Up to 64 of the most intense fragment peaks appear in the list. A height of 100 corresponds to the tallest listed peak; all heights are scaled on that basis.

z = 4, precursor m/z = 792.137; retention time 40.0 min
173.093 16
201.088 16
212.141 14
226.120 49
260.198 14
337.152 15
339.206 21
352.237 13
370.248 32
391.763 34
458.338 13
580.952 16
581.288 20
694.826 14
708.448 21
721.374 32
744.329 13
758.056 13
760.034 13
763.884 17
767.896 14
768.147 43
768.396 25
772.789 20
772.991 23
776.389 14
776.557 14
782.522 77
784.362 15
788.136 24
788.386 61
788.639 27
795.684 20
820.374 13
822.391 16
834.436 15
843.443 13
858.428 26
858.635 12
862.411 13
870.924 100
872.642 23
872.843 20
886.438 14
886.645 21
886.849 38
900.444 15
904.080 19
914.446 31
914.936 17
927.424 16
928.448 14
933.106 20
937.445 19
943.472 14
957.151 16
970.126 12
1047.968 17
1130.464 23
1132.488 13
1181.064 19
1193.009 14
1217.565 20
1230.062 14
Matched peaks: 260.198 [y2 +LK]; 458.338 [y4 +VV]; 782.522 [y7 +PQV]; 391.763 [y7^2]; 370.248 [b3 +KIQ]; 708.448 [b6 +PQL]; 820.374 [b14^2]; 352.237 [b3-H2O]
Best candidate: KIQPQLPDEDGNHS(ph)DKEDEQPQVVVLK [0.60]
Observed mass: 3164.519 Da

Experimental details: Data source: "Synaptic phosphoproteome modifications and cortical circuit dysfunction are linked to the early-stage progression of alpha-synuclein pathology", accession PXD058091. Source organism: Mus musculus. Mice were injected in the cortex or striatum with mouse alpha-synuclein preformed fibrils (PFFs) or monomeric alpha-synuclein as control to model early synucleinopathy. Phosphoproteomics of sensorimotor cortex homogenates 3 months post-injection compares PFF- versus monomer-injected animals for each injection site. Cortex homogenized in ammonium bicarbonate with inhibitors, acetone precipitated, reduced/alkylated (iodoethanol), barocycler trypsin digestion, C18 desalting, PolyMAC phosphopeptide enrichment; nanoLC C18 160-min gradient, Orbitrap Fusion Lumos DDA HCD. Sample conditions: strain: C57; material: sensorimotor cortex homogenate; treatment: alpha-synuclein preformed fibrils; time: 3 months post-injection; extract: phosphopeptide enrichment (PolyMAC). Proteins were cut into peptides with trypsin. Acquisition: HCD on Orbitrap Fusion Lumos.